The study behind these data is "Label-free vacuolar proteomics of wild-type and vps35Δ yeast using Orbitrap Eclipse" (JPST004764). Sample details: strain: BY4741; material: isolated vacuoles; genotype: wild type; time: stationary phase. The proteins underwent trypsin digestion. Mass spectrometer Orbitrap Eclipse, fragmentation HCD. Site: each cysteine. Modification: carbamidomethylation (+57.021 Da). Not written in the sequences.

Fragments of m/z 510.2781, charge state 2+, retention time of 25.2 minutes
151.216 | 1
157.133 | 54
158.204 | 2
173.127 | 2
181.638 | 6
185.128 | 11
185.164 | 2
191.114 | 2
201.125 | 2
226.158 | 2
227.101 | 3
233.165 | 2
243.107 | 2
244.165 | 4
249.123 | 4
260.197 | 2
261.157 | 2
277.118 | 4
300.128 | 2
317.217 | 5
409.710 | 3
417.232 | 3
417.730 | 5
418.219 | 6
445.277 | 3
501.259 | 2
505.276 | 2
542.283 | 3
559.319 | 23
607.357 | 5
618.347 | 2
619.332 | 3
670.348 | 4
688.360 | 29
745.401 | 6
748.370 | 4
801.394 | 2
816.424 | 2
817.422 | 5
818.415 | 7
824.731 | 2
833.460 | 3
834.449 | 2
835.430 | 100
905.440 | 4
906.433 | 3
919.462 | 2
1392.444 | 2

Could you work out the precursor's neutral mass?
1018.542 Da, calculated as (m/z − 1.00728) × 2.

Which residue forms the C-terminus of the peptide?
K, that is, lysine.

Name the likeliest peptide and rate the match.
AIFENQGLK
Est. probability: 99%

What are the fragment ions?
m/z 157.133: a2
m/z 185.128: b2
m/z 233.165: int IF-28
m/z 243.107: int NQ
m/z 249.123: int FE-28
m/z 260.197: y2
m/z 261.157: int IF
m/z 277.118: int FE
m/z 300.128: int NQG
m/z 317.217: y3
m/z 418.219: y7^2+
m/z 445.277: y4
m/z 559.319: y5
m/z 670.348: y6-18
m/z 688.360: y6
m/z 817.422: y7-18
m/z 835.430: y7

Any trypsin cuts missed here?
No site was missed.

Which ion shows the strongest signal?
What appears at m/z 835.430 is y7, namely the last 7 residues (FENQGLK), charge 1+.

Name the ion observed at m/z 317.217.
The signal at m/z 317.217 corresponds to y3, namely the last 3 residues (GLK), charge 1+.

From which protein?
Aspartate aminotransferase, cytoplasmic (AAT2, P23542), residues 140 to 148.